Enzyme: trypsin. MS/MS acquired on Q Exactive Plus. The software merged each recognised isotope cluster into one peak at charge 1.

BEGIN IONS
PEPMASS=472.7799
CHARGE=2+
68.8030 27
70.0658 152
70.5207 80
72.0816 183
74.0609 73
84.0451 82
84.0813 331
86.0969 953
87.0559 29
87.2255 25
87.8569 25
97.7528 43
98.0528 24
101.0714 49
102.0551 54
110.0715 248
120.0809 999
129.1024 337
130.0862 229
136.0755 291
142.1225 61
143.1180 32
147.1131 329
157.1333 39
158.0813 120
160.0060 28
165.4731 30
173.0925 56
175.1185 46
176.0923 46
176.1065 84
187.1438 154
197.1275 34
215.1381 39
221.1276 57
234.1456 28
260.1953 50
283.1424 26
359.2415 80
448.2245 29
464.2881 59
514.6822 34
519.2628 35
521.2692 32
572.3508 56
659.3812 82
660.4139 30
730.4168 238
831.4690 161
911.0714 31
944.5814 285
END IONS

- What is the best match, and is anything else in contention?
  ITASNVIAR
P(correct): 99%

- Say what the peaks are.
  175.1185 y1
359.2415 y3
572.3508 y5
659.3812 y6
730.4168 y7
831.4690 y8
215.1381 b2
197.1275 b2-18
187.1438 a2
72.0816 immonium V
74.0609 immonium T
86.0969 immonium L/I
87.0559 immonium N

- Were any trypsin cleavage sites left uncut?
  There are none.

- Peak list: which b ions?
  b2.

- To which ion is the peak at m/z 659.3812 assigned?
  m/z: 659.3812 | Ion: y6 | Description: the last 6 residues (SNVIAR), charge 1+

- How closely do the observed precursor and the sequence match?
  Against the calculated m/z of 472.7798, the error is +0.2 ppm.